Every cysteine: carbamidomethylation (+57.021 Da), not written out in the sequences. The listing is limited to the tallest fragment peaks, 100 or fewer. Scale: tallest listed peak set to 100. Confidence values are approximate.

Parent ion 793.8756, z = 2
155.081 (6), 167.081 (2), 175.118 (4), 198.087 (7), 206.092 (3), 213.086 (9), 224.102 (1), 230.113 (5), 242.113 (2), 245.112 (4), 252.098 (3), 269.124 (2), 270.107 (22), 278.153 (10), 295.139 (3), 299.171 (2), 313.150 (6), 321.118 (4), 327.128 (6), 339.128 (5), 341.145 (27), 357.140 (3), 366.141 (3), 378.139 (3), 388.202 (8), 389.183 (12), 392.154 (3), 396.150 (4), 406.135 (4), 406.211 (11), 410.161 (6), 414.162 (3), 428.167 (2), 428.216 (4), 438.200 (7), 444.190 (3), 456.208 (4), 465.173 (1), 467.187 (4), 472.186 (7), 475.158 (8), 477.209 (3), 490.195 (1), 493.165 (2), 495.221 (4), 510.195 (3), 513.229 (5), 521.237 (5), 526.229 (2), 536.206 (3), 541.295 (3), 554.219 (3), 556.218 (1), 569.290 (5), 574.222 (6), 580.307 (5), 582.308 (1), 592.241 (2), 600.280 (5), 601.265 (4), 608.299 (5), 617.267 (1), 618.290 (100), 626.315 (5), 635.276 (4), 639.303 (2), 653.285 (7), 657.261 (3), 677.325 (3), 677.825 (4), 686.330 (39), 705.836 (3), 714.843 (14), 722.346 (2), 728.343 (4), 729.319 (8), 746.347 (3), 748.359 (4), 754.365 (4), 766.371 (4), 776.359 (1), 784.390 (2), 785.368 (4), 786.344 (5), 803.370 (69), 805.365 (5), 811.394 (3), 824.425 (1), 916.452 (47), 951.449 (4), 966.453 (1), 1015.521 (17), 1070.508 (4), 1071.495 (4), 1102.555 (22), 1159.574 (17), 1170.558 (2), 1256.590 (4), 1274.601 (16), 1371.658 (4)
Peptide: GTGPN[Deamidated]GSVIGQPDQMK
Match probability: 99%
Next best: none in contention
Elemental formula: C65H107N19O25S
Monoisotopic mass: 1585.7406 Da
Cleavages seen: 13 of 15
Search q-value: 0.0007
Source protein: Peptidyl-prolyl cis-trans isomerase (SPO2233, Q5LR96)
Precursor neutral mass: 1585.737 Da
Stretches of unproven order: G1-T2, M15-K16
Peaks accounted for:
155.081  GP internal
198.087  b3-H2O
213.086  PN[Deamidated] internal
270.107  GPN[Deamidated] internal
278.153  y2
295.139  b4-H2O
299.171  IGQ internal
313.150  b4
327.128  GPN[Deamidated]G internal
341.145  QPD internal
357.140  PN[Deamidated]GS internal
388.202  y3-H2O
389.183  y3-NH3
406.211  y3
410.161  b5-H2O
456.208  PN[Deamidated]GSV internal
467.187  b6-H2O
472.186  PDQM internal
521.237  y4
554.219  b7-H2O
569.290  PN[Deamidated]GSVI internal
600.280  y5-H2O
601.265  y5-NH3
618.290  y5
653.285  b8-H2O
677.325  y13-H2O^2
677.825  y13-H2O^2+i
686.330  y13^2
705.836  y14-H2O^2
714.843  y14^2
728.343  y6-H2O
729.319  y6-NH3
746.347  y6
766.371  b9-H2O
785.368  parent-NH3^2
786.344  y7-NH3
803.370  y7
916.452  y8
951.449  b11-H2O
1015.521  y9
1102.555  y10
1159.574  y11
1256.590  y12-H2O
1274.601  y12
1371.658  y13

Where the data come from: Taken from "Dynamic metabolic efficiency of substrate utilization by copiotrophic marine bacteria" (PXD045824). Species listed for the study: Alteromonas macleodii and Ruegeria pomeroyi DSS-3. The sample: strain: DSS-3; material: cells; medium: acetate. Enzyme: trypsin. Source instrument: Orbitrap Fusion.